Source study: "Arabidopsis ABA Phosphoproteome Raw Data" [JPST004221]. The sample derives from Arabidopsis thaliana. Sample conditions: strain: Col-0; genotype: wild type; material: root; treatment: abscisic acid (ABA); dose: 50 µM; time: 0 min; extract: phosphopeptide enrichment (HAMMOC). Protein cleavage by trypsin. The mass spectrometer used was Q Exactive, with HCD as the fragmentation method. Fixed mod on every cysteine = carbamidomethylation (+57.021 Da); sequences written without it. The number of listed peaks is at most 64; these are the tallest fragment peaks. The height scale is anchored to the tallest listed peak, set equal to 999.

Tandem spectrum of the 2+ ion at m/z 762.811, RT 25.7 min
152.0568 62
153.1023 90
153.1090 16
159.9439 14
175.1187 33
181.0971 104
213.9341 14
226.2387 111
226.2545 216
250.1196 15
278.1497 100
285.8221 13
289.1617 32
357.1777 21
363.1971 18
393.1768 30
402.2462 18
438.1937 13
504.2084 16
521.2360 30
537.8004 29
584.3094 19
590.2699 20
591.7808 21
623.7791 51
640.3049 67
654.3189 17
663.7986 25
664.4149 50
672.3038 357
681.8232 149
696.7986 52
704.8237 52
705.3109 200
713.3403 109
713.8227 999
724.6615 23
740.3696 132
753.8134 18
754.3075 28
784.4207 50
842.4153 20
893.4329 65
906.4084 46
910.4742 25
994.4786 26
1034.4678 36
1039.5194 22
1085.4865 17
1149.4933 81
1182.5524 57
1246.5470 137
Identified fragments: 175.1187: y1; 289.1617: y2; 402.2462: y3; 906.4084: y7; 1034.4678: y8; 1149.4933: y9; 1246.5470: y10; 623.7791: y10^2; 672.3038: y11^2; 842.4153: y7-64; 1182.5524: y10-64; 591.7808: y10-64^2; 640.3049: y11-64^2; 181.0971: b2-98; 278.1497: b3-98; 393.1768: b4-98; 521.2360: b5-98; 713.8227: parent-98^2; 357.1777: int ELN; 504.2084: int NM(ox)EL
Assignment: T(ph)PPDQNNM(ox)ELNR (99%)
Mods: phosphorylation on T1 and oxidation on M8; Explained intensity: 57%; Order taken from the database: N6-E9